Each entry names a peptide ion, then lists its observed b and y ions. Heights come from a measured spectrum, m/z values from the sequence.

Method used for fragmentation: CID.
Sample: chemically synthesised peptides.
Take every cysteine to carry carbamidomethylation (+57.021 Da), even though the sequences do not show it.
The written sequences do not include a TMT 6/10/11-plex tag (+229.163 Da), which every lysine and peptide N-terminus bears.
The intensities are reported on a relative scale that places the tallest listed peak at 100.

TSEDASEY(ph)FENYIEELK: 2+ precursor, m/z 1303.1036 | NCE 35
* 376.276 → 31 = y1
* 418.250 → 6 = b2
* 489.360 → 19 = y2
* 547.292 → 16 = b3
* 618.402 → 19 = y3
* 633.843 → 2 = y8^2+
* 662.319 → 100 = b4
* 707.377 → 1 = y9^2+
* 733.357 → 25 = b5
* 747.445 → 28 = y4
* 820.389 → 12 = b6
* 828.892 → 1 = y10^2+
* 860.529 → 20 = y5
* 893.413 → 1 = y11^2+
* 936.929 → 6 = y12^2+
* 949.431 → 23 = b7
* 972.448 → 3 = y13^2+
* 1023.592 → 34 = y6
* 1029.961 → 15 = y14^2+
* 1094.482 → 9 = y15^2+
* 1137.635 → 35 = y7
* 1192.461 → 15 = b8
* 1266.678 → 30 = y8
* 1339.529 → 9 = b9
* 1413.746 → 19 = y9
* 1468.572 → 21 = b10
* 1582.615 → 11 = b11
* 1656.776 → 27 = y10
* 1745.678 → 16 = b12
* 1785.819 → 3 = y11
* 1858.762 → 16 = b13
* 1872.851 → 20 = y12
* 1943.888 → 49 = y13
* 1987.805 → 12 = b14

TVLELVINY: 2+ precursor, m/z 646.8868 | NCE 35
* 296.124 → 32 = y2
* 409.208 → 26 = y3
* 430.286 → 1 = b2
* 508.277 → 5 = y4
* 543.370 → 5 = b3
* 621.361 → 4 = y5
* 672.413 → 12 = b4
* 785.497 → 36 = b5
* 884.565 → 100 = b6
* 997.649 → 73 = b7
* 1111.692 → 3 = b8

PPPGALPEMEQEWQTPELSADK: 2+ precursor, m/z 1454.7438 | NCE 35
* 491.303 → 5 = y2
* 562.340 → 6 = y3
* 578.350 → 8 = b4
* 649.387 → 42 = b5
* 762.471 → 65 = b6
* 891.498 → 3 = y6
* 960.964 → 4 = y14^2+
* 988.567 → 100 = b8
* 1089.599 → 34 = y8
* 1119.607 → 9 = b9
* 1217.657 → 11 = y9
* 1243.109 → 2 = y20^2+
* 1248.650 → 21 = b10
* 1291.636 → 5 = y21^2+
* 1376.708 → 25 = b11
* 1403.737 → 29 = y10
* 1505.751 → 31 = b12
* 1532.779 → 8 = y11
* 1660.838 → 8 = y12
* 1691.830 → 20 = b13
* 1789.881 → 5 = y13
* 1819.889 → 34 = b14
* 1920.936 → 42 = b15